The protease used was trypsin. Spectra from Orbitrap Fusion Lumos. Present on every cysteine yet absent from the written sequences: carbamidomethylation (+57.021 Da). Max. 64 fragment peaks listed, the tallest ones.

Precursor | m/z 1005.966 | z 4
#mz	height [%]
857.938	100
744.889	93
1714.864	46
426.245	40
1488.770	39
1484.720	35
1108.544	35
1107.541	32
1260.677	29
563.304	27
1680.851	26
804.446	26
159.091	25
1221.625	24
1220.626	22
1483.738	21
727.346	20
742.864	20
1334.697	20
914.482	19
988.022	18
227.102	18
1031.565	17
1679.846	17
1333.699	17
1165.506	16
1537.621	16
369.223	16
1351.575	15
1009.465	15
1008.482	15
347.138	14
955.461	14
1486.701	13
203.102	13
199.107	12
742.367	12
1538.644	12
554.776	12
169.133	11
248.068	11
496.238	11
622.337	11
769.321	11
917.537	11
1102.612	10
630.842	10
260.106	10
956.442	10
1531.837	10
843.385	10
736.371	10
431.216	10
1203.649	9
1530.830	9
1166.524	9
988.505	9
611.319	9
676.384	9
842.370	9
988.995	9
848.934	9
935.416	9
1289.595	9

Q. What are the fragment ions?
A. 159.091 is Imm-W | 199.107 is internal PE-CO | 203.102 is a2 | 227.102 is internal PE | 248.068 is internal SC | 260.106 is internal CV | 347.138 is internal SCV | 369.223 is y3 | 426.245 is y4 | 563.304 is y5 | 622.337 is y12-NH3++ | 630.842 is y12++ | 676.384 is y6 | 736.371 is y14-NH3++ | 744.889 is y14++ | 769.321 is b13++ | 804.446 is y7 | 848.934 is y16-H2O++ | 857.938 is y16++ | 914.482 is y17++ | 917.537 is y8 | 988.022 is y18++ | 1031.565 is y9 | 1102.612 is y10 | 1108.544 is y20-H2O++ | 1165.506 is b10 | 1203.649 is y11 | 1260.677 is y12 | 1351.575 is b11 | 1488.770 is y14 | 1714.864 is y16

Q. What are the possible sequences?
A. TEFKVDSDDQWGEYSCVFLPEPMGTANIQLHGPPR
Confidence: 0.99
Lower-ranked matches: nothing close

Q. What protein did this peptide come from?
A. Basigin (BSG, P35613), residues 188 to 222.

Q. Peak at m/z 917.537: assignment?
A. For m/z 917.537, the assignment is y8: the last 8 residues (IQLHGPPR), charge 1+.

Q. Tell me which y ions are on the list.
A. y3, y4, y5, y6, y7, y8, y9, y10, y11, y12, y14, y16, y17 and y18.